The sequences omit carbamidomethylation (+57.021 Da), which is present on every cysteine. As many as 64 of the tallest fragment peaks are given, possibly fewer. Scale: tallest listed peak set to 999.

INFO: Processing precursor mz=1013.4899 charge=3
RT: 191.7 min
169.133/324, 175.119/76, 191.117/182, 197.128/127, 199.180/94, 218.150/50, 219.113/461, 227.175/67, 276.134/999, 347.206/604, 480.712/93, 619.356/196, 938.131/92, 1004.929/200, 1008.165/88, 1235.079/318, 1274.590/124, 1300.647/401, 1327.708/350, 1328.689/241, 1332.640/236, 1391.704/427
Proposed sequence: FAGVPVFNGLTDEYHPTQM[Oxidation]LADVLTMR (tentative)
Fragment ions: 169.133 is VP-CO internal, 175.119 is y_1, 191.117 is a_2, 197.128 is VP internal, 219.113 is b_2, 276.134 is b_3, 619.356 is y_5, 1300.647 is y_23-CH4SO++, 1327.708 is y_12-CH4SO, 1332.640 is y_23++, 1391.704 is y_12

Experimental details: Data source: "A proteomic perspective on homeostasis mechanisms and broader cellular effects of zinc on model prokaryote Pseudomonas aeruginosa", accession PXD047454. The sample was obtained from Pseudomonas aeruginosa PAO1. Experimental condition: material: cells; medium: M9 minimal medium; time: 16 h (mid-log phase). The digestion used trypsin. The mass spectrometer was Q Exactive.